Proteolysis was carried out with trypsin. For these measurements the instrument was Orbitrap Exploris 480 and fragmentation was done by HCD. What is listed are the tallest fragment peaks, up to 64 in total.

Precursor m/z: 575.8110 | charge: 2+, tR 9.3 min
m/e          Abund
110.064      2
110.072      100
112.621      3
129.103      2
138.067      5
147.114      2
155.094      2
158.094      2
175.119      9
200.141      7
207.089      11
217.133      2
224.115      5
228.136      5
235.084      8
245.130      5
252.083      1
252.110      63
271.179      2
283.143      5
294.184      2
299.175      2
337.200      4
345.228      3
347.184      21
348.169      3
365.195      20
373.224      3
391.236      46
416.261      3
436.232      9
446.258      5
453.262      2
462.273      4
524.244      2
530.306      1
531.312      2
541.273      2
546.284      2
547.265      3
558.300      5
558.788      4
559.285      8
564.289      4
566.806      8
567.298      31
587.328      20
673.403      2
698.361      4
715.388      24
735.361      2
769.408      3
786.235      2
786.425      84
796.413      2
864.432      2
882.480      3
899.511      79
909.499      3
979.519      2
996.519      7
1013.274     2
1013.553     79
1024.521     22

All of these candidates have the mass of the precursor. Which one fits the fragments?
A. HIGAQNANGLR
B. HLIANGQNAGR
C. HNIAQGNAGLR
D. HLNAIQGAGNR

C, peptide HNIAQGNAGLR. Matched b and y ions per candidate: 4 for A, 2 for B, 14 for C and 6 for D.

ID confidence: confident
Assignments:
immonium H: 110.07
y8: 786.43
y9: 899.51
y10: 1013.55
b2: 252.11
precursor-NH3++: 567.30
y7: 715.39
b3-H2O: 347.18
b3: 365.20
y6: 587.33
y1: 175.12
b4: 436.23
precursor-H2O++: 566.81
b2-NH3: 235.08
internal-NI-CO: 200.14
y10-NH3: 996.52
a2: 224.12
internal-NI: 228.14
y7-NH3: 698.36
b5: 564.29
a3: 337.20
y3: 345.23
b3-NH3: 348.17
y4: 416.26
y9-NH3: 882.48
b5-NH3: 547.27
b7: 735.36
y1-NH3: 158.09
y2-NH3: 271.18
b5-H2O: 546.28
internal-NIA: 299.18
y5: 530.31